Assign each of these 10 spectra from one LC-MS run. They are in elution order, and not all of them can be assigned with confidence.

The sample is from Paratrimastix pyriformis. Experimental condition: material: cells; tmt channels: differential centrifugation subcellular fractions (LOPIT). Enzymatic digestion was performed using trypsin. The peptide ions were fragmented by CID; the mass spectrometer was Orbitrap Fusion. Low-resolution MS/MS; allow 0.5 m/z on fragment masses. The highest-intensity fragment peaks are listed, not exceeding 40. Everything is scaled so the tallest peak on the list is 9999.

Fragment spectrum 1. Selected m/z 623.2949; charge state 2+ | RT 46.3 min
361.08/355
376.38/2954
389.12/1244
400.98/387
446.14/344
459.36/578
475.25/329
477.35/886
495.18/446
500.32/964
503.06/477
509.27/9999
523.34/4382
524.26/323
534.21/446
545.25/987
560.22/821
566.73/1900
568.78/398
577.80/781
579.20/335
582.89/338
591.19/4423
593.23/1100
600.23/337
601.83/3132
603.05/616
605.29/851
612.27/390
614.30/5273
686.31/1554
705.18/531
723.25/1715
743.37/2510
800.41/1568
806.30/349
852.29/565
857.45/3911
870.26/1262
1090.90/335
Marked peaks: y1 (376.38), y2 (523.34), y3 (686.31), y4 (743.37), y5 (800.41), y6 (857.45), y7++ (509.27), y8++ (566.73), b3 (389.12), b4 (446.14), b5 (503.06), b6 (560.22), b7 (723.25), b8 (870.26), b7-H2O (705.18), b8-H2O (852.29), a3 (361.08), a5 (475.25), p-H2O++ (614.30), y2 isotope (524.26)
First choice: IDC(+57.02)GGGYM(+15.99)K(+229.16), very strong, 99%

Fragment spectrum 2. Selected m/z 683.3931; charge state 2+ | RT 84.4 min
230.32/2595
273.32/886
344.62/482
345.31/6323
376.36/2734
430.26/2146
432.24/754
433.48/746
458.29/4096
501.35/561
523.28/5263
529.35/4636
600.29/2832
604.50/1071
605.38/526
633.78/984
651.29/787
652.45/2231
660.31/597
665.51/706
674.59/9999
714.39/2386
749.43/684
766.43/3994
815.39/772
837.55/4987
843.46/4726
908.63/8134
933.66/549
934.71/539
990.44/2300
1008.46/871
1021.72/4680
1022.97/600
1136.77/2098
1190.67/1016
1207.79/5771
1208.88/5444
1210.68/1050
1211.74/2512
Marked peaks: y1 (376.36), y2 (523.28), y3 (652.45), y4 (766.43), y5 (837.55), y6 (908.63), y7 (1021.72), b1 (345.31), b2 (458.29), b3 (529.35), b4 (600.29), b5 (714.39), b6 (843.46), b7 (990.44), y4-NH3 (749.43), a2 (430.26), a3 (501.35), a6 (815.39), p-H2O++ (674.59)
First choice: (+229.16)-DIAANQ(+0.98)FK(+229.16), very strong, 99%

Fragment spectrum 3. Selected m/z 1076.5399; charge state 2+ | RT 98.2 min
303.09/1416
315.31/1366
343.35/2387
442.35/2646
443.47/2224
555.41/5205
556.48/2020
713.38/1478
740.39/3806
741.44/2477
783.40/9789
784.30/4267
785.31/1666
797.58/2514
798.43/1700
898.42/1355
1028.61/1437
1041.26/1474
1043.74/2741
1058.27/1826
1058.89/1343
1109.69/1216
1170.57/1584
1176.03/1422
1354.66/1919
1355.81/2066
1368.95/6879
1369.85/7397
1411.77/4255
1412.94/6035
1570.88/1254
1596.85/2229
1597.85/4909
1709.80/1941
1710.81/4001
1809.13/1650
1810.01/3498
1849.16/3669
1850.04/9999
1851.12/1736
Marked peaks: y2 (303.09), y6 (783.40), y7 (898.42), y11 (1170.57), y13 (1354.66), y14 (1411.77), y16 (1596.85), y17 (1709.80), y18 (1809.13), b1 (343.35), b2 (442.35), b3 (555.41), b5 (740.39), b6 (797.58), b10 (1109.69), b13 (1368.95), b15 (1570.88), b17 (1849.16), a1 (315.31), b3 isotope (556.48), y6 isotope (784.30), b13 isotope (1369.85)
First choice: (+229.16)-IVLGQGPSGASGDAMYDQR as its M+1 isotope, very strong, 99%

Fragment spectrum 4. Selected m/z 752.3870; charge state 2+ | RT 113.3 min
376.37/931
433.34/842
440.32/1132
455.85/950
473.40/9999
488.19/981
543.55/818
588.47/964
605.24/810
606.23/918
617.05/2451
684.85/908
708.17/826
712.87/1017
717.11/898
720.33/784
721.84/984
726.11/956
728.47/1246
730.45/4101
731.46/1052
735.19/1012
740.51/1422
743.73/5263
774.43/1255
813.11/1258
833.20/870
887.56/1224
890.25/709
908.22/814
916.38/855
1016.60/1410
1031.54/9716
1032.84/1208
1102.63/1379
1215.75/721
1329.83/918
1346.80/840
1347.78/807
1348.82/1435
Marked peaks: y4 (473.40), y5 (588.47), y6 (774.43), y7 (887.56), y8 (1016.60), b2 (488.19), b4 (730.45), b5 (916.38), b6 (1031.54), b7 (1102.63), b8 (1215.75), b9 (1329.83), p-H2O++ (743.73), b4 isotope (731.46)
First choice: (+229.16)-EQ(+0.98)EIWDALNR, very strong, 98%

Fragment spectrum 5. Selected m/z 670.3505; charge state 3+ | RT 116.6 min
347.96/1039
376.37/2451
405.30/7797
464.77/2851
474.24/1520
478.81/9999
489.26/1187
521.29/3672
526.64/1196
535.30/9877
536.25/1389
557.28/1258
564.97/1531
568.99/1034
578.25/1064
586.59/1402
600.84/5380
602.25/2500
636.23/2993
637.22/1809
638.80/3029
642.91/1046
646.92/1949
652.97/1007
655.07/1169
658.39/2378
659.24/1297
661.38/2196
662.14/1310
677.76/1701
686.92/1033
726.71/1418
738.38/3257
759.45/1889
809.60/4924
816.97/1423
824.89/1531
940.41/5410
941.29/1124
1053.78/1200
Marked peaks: y4 (474.24), y6 (738.38), y8 (940.41), y11++ (658.39), y12++ (726.71), b3 (557.28), b4++ (347.96), b6++ (478.81), b7++ (535.30), b9++ (636.23), b10++ (686.92), b12++ (824.89), b11-H2O++ (759.45), y7++ or b5++ (405.30), y10++ or b8++ (600.84), y7 or b5 (809.60), y8 isotope (941.29)
First choice: (+229.16)-VVEHDFIMATYLADR, very strong, 99%

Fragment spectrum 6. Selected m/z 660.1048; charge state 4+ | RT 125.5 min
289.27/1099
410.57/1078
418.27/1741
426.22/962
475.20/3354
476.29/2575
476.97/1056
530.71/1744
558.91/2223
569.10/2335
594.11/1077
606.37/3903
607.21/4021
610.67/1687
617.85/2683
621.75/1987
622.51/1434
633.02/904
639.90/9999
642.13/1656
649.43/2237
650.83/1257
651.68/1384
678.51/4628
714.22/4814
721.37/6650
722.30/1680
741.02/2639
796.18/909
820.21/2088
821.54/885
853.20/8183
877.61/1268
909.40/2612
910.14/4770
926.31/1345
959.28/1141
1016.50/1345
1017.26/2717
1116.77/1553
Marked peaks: y2 (289.27), y3 (418.27), y4 (475.20), y5 (606.37), y6 (721.37), y11++ (642.13), b8++ (678.51), b9++ (714.22), b11++ (853.20), b13++ (959.28), b14++ (1016.50), y11-H2O++ (633.02), y6 isotope (722.30)
First choice: (+229.16)-IN(+0.98)K(+229.16)PTTQIAYDLVDMGENR, weak, 50% / (+229.16)-INK(+229.16)PTTQ(+0.98)IAYDLVDMGENR, weak, 45%

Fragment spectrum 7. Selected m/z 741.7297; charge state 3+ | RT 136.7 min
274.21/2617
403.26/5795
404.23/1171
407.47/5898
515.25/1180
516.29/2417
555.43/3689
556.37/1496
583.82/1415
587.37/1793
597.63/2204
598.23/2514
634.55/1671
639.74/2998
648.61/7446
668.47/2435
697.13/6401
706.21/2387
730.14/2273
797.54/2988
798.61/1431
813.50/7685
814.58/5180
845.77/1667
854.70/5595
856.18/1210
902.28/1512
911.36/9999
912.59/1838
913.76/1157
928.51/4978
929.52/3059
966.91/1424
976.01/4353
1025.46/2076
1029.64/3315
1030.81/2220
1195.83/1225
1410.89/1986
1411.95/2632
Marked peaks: y2 (274.21), y3 (403.26), y4 (516.29), y5 (587.37), y7 (813.50), y7++ (407.47), y8 (928.51), y9 (1029.64), y9++ (515.25), b3 (555.43), b4 (668.47), b5 (797.54), b10++ (598.23), b11++ (648.61), b12 (1410.89), b12++ (706.21), b15++ (854.70), b16++ (911.36), b18++ (1025.46), b12-H2O++ (697.13), b16-H2O++ (902.28), y3 isotope (404.23), b3 isotope (556.37), b5 isotope (798.61), y7 isotope (814.58), y8 isotope (929.52), y9 isotope (1030.81)
First choice: (+229.16)-LLVLEDGN(-17.03)GATDPEALEVR, moderate, 70%

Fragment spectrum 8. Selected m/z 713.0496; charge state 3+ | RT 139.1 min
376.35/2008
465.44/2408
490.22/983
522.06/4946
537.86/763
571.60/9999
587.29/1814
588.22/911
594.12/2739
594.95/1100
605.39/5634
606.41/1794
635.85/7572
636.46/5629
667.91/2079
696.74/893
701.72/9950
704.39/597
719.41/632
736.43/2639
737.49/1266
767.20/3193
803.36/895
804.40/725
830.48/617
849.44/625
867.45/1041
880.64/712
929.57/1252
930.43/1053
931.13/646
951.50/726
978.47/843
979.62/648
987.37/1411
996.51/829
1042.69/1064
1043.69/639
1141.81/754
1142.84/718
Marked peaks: y1 (376.35), y2 (490.22), y3 (605.39), y4 (736.43), y5 (867.45), y6 (996.51), b5 (830.48), b6 (929.57), b6++ (465.44), b7 (1042.69), b7++ (522.06), b8 (1141.81), b8++ (571.60), b9++ (635.85), b10++ (701.72), b11++ (767.20), y3-H2O (587.29), y4-NH3 (719.41), y5-H2O (849.44), y6-H2O (978.47), y3-H2O isotope (588.22), y3 isotope (606.41), y4 isotope (737.49), y6-H2O isotope (979.62), b7 isotope (1043.69)
First choice: (+229.16)-EITEQVLVEMMN(+0.98)NK(+229.16), moderate, 80% / (+229.16)-EITEQVLVEMMNN(+0.98)K(+229.16), very weak, 20%

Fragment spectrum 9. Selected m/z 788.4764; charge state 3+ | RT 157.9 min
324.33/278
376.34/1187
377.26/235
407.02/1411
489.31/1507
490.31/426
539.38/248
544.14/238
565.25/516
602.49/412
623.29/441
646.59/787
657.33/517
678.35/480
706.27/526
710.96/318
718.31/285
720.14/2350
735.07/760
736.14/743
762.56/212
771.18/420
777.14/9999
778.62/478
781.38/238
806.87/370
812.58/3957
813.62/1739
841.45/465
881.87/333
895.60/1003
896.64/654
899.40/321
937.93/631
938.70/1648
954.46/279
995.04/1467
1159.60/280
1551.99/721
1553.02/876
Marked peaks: y1 (376.34), y2 (489.31), y3 (602.49), y5 (812.58), y5++ (407.02), y11++ (735.07), b3 (539.38), b5 (781.38), b6 (895.60), b10++ (646.59), b11++ (720.14), b12 (1551.99), b14++ (881.87), b16++ (995.04), b9-NH3 (1159.60), b11-H2O++ (710.96), y1 isotope (377.26), y2 isotope (490.31), y5 isotope (813.62), b6 isotope (896.64)
First choice: (+229.16)-PVLNQNPPSDFIPLILK(+229.16), strong, 90%

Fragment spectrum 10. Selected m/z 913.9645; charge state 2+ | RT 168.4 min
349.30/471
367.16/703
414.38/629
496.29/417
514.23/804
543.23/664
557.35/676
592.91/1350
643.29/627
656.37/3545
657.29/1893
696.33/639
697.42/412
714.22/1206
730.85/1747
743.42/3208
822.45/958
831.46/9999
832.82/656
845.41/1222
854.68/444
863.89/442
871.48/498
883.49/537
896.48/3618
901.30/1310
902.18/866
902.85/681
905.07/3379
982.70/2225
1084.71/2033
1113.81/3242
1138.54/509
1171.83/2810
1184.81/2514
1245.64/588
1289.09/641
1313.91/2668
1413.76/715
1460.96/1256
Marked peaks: y3 (367.16), y4 (514.23), y5 (643.29), y6 (714.22), y7 (845.41), y10 (1084.71), y11 (1171.83), y13 (1413.76), b2 (414.38), b3 (543.23), b4 (656.37), b5 (743.42), b8 (982.70), b9 (1113.81), b10 (1184.81), b11 (1313.91), b12 (1460.96), y3-H2O (349.30), y4-H2O (496.29), y6-H2O (696.33), b6-H2O (822.45), p-H2O++ (905.07), b4 isotope (657.29)
First choice: (+229.16)-LAEISPAAMAEFNSF, very strong, 99%